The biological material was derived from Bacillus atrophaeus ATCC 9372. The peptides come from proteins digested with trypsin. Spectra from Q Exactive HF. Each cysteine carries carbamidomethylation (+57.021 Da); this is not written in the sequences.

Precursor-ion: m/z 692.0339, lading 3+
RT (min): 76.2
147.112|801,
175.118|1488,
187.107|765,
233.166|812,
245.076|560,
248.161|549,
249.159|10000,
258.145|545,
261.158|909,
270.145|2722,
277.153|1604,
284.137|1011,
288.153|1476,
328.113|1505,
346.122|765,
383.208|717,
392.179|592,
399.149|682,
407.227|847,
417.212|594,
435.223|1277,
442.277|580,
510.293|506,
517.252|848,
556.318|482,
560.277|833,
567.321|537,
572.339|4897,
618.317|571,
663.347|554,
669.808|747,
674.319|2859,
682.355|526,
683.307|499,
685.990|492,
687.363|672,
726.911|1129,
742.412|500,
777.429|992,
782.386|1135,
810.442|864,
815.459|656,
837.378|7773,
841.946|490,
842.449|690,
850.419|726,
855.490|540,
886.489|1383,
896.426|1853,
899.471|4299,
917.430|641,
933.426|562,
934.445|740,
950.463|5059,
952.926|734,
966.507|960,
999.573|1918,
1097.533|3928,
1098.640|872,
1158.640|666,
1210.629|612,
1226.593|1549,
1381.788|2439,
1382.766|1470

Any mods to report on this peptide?
None to report.

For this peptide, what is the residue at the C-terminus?
Lysine, symbol K.

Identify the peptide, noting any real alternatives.
#1 YIDETAPWVLAKDPAKEK	99%

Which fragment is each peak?
147.11 = y1; 249.16 = a2; 258.15 = y2-H2O; 270.15 = internal TAP; 277.15 = b2; 328.11 = internal DET-H2O; 346.12 = internal DET; 383.21 = internal PWV; 392.18 = b3; 572.34 = y5; 687.36 = y6; 726.91 = y13 2+; 777.43 = y14 2+; 815.46 = y7; 841.95 = y15 2+; 842.45 = y15 2+ isotope; 886.49 = y8; 899.47 = y16 2+; 999.57 = y9; 1098.64 = y10; 1381.79 = y12